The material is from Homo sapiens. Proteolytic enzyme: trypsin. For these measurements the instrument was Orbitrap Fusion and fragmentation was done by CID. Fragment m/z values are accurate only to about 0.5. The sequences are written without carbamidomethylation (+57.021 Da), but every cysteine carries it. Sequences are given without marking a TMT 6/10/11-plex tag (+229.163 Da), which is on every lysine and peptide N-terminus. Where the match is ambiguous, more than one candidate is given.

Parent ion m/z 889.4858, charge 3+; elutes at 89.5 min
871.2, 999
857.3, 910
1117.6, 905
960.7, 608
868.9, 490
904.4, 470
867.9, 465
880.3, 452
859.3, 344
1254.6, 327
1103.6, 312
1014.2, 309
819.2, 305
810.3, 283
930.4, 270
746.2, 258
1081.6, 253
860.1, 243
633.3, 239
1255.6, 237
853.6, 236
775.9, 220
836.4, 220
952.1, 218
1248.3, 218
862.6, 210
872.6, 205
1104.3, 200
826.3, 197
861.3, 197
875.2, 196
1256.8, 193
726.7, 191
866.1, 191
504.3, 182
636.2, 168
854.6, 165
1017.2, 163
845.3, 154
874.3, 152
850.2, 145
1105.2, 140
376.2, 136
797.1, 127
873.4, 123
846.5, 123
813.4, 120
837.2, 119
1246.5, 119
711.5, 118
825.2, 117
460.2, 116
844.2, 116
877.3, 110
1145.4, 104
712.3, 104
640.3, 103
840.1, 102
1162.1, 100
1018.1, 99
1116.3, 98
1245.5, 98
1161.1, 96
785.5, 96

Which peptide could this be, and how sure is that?
DDSGSGSKTEQSVALLEQK
Probability: 0.99
Competing matches: -

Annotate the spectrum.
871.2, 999 unknown
857.3, 910 unknown
1117.6, 905 unknown
960.7, 608 b15++
868.9, 490 b13++
904.4, 470 b14++
867.9, 465 unknown
880.3, 452 unknown
859.3, 344 y5
1254.6, 327 unknown
1103.6, 312 unknown
1014.2, 309 unknown
819.2, 305 b12++
810.3, 283 unknown
930.4, 270 y6
746.2, 258 y4
1081.6, 253 unknown
860.1, 243 y5 M+1
633.3, 239 y3
1255.6, 237 unknown
853.6, 236 unknown
775.9, 220 b11++
836.4, 220 unknown
952.1, 218 unknown
1248.3, 218 unknown
862.6, 210 unknown
872.6, 205 unknown
1104.3, 200 y17++
826.3, 197 unknown
861.3, 197 unknown
875.2, 196 unknown
1256.8, 193 unknown
726.7, 191 unknown
866.1, 191 unknown
504.3, 182 y2
636.2, 168 unknown
854.6, 165 unknown
1017.2, 163 unknown
845.3, 154 unknown
874.3, 152 unknown
850.2, 145 unknown
1105.2, 140 unknown
376.2, 136 y1
797.1, 127 unknown
873.4, 123 unknown
846.5, 123 unknown
813.4, 120 unknown
837.2, 119 unknown
1246.5, 119 unknown
711.5, 118 unknown
825.2, 117 unknown
460.2, 116 b2
844.2, 116 unknown
877.3, 110 unknown
1145.4, 104 unknown
712.3, 104 unknown
640.3, 103 unknown
840.1, 102 unknown
1162.1, 100 unknown
1018.1, 99 unknown
1116.3, 98 unknown
1245.5, 98 unknown
1161.1, 96 unknown
785.5, 96 unknown